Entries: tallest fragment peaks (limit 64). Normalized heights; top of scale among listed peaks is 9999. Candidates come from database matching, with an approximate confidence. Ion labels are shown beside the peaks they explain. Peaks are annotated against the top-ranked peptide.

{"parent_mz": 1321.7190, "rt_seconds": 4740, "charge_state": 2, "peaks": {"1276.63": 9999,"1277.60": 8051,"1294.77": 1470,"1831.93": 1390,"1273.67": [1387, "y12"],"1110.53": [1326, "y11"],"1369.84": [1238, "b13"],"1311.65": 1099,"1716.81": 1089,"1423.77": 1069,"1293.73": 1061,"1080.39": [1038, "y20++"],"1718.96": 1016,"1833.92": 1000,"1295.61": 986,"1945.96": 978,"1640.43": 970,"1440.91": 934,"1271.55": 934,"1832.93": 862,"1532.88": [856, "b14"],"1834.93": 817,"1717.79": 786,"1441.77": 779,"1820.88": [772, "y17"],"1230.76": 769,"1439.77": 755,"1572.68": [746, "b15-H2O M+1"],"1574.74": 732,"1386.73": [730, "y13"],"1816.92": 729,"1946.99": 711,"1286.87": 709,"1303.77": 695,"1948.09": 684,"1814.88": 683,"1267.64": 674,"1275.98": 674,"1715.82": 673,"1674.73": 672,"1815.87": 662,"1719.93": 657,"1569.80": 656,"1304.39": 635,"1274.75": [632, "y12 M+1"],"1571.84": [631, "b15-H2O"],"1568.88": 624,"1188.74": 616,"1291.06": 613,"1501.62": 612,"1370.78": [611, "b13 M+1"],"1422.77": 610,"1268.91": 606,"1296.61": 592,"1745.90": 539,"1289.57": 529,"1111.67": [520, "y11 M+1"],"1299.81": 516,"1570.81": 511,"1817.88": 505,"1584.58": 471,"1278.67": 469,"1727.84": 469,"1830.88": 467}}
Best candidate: GLSLLKPLGTYILYGSSNMVTGETK
Estimated probability: 60%
Could also be: other, probability 40%
Observed mass: 2641.423 Da

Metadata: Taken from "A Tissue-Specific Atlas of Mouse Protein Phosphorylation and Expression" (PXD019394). The sample was prepared from Mus musculus. Sample details: run type: fraction series; material: brain; extract: whole proteome, in-gel tryptic digest; fraction: 8. The protein sample was treated with trypsin for digestion. Instrument: LTQ Orbitrap (fragmentation by CID). MS2 resolution: low (0.5 m/z tolerance).